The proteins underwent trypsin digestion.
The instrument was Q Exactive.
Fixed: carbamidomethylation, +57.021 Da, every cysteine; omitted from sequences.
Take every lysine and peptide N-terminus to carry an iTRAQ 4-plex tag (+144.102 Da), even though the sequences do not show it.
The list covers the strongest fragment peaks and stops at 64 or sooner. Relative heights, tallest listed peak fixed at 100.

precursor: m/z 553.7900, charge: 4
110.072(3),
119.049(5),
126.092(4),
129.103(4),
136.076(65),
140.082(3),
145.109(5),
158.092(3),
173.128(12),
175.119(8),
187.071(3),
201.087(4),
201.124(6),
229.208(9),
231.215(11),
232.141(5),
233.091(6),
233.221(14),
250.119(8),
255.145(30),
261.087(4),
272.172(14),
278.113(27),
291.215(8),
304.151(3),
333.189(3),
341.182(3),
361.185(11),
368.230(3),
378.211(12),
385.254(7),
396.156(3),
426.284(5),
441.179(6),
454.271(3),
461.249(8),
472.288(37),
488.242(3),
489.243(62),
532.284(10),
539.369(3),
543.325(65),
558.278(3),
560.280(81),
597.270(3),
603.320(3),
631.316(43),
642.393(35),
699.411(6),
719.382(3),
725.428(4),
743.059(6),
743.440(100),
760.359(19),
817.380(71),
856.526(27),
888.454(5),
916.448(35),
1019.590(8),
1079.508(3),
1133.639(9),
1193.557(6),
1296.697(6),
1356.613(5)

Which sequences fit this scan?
{"SEQAAEGVYNYITVASLPR": 0.99}

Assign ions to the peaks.
175.119 is y_1, 272.172 is y_2, 385.254 is y_3, 472.288 is y_4, 543.325 is y_5, 642.393 is y_6, 743.440 is y_7, 856.526 is y_8, 1019.590 is y_9, 1133.639 is y_10, 1296.697 is y_11, 232.141 is b_1, 361.185 is b_2, 489.243 is b_3, 560.280 is b_4, 631.316 is b_5, 760.359 is b_6, 817.380 is b_7, 916.448 is b_8, 1079.508 is b_9, 1193.557 is b_10, 1356.613 is b_11, 158.092 is y_1-NH3, 255.145 is y_2-NH3, 368.230 is y_3-NH3, 725.428 is y_7-H2O, 333.189 is a_2, 461.249 is a_3, 532.284 is a_4, 603.320 is a_5, 888.454 is a_8, 173.128 is int TV-CO, 187.071 is int EG, 201.087 is int AE, 201.124 is int TV, 250.119 is int YN-CO, 278.113 is int YN, 441.179 is int YNY, 136.076 is imm Y, 145.109 is whole tag

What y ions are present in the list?
y1, y2, y3, y4, y5, y6, y7, y8, y9, y10 and y11.